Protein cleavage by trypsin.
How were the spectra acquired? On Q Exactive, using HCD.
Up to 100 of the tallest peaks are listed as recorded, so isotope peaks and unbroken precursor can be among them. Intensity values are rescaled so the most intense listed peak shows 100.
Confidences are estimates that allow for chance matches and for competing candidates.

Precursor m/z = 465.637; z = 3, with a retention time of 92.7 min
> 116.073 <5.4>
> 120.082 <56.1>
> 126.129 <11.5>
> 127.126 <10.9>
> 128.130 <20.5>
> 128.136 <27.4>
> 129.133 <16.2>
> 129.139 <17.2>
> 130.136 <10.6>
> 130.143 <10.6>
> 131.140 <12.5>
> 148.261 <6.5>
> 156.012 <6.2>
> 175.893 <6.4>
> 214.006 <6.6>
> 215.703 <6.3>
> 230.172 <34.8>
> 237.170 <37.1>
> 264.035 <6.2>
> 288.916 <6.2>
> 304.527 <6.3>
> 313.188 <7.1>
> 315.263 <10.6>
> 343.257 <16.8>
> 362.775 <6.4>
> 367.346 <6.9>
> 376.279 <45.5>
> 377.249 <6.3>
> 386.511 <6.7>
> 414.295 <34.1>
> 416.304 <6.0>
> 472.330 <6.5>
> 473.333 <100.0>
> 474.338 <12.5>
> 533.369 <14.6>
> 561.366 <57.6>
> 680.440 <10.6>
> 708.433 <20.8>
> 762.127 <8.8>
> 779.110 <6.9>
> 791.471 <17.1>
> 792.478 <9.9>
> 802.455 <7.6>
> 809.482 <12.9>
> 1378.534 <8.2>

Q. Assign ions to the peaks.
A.
* 376.279 = y1+
* 473.333 = y2+
* 237.170 = y2++
* 343.257 = b1+
* 414.295 = b2+
* 561.366 = b3+
* 708.433 = b4+
* 809.482 = b5+
* 791.471 = b5-H2O+
* 315.263 = a1+
* 533.369 = a3+
* 680.440 = a4+
* 120.082 = imm F
* 230.172 = tag ion
* 126.129 = reporter ion
* 127.126 = reporter ion
* 128.130 = reporter ion
* 128.136 = reporter ion
* 129.133 = reporter ion
* 129.139 = reporter ion
* 130.136 = reporter ion
* 130.143 = reporter ion
* 131.140 = reporter ion
* 474.338 = y2+ isotope
* 792.478 = b5-H2O+ isotope

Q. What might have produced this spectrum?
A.
#1 [+229.1629]-IAFFTLPK[+229.1629] (prob. 0.99)

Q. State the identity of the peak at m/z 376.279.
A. That peak, m/z 376.279, is y1+: the last residue (K), charge 1+.